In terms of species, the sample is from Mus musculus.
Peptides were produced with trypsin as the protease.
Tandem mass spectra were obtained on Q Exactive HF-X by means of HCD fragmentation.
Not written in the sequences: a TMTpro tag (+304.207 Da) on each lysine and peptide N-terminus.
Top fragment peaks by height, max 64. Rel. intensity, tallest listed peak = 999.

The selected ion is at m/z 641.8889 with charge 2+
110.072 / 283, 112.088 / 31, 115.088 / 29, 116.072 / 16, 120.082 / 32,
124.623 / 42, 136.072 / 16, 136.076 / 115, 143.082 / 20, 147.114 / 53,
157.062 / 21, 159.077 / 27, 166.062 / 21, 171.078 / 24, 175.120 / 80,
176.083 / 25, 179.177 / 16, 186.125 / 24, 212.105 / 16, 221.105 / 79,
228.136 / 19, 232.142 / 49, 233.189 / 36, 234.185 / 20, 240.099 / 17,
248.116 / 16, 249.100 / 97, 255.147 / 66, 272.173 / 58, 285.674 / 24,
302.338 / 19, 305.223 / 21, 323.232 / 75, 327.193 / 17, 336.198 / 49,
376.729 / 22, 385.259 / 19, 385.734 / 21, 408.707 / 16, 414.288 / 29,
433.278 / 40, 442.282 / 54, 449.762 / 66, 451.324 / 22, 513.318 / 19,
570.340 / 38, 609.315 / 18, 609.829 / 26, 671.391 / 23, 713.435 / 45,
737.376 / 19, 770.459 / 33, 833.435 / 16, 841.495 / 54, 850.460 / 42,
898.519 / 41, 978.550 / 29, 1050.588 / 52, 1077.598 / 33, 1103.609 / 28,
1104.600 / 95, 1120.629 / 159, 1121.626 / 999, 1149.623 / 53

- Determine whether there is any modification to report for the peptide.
  The answer is no.

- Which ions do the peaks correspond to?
  Imm-H: 110.072
Imm-R-NH3: 112.088
y1: 175.120
y2-NH3: 255.147
y2: 272.173
b4-H2O++: 376.729
y3: 385.259
b4++: 385.734
a1: 414.288
b1: 442.282
b5++: 449.762
y4: 513.318
b2: 570.340
b3: 671.391
y6: 713.435
b4: 770.459
y7: 841.495
b5: 898.519

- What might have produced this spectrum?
  HQTVQLPR
Confidence: confident
Also possible: none found

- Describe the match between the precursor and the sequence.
  Theoretical m/z 641.8812; mass error +12.0 ppm.

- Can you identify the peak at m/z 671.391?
  The peak at m/z 671.391 belongs to b3, i.e. the first 3 residues (HQT), charge 1+.

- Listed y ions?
  y1, y2, y3, y4, y6 and y7.